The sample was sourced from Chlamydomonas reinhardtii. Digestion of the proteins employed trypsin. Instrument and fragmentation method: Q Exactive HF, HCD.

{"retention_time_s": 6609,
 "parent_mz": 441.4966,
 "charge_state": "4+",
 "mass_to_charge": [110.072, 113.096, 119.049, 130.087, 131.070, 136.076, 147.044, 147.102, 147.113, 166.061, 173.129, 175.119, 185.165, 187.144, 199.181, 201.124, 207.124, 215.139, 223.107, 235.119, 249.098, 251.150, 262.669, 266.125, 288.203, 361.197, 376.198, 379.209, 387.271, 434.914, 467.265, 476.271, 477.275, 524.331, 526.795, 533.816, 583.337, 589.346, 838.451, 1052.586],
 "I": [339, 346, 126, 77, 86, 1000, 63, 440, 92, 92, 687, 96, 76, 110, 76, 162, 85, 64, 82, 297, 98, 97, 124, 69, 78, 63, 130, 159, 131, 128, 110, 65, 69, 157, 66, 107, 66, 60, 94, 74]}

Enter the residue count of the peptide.
15 residues.

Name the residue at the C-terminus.
Arginine, i.e. R.

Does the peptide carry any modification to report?
Negative.

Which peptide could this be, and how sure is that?
YSLPHLTLDAQHVLR
Conf.: very high, 99%
Runners-up: none found

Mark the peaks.
y1 175.119 | y2 288.203 | y3 387.271 | y4 524.331 | y4++ 262.669 | y7 838.451 | y8++ 476.271 | y9 1052.586 | y9++ 526.795 | y10++ 583.337 | y11+++ 434.914 | y12+++ 467.265 | a2 223.107 | int SL-CO 173.129 | int LT-CO 187.144 | int SL 201.124 | int PH-CO 207.124 | int LT 215.139 | int PH 235.119 | int HL 251.150 | int QH 266.125 | imm H 110.072 | imm Y 136.076

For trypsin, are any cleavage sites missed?
None were missed.

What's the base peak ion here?
m/z 136.076: imm Y, the immonium ion of tyrosine.

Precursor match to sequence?
The deviation from the calculated m/z of 441.4954 is +2.7 ppm.

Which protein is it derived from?
Intraflagellar transport protein 121 (CHLRE_11g475000v5, A8JFR3), residues 521 to 535.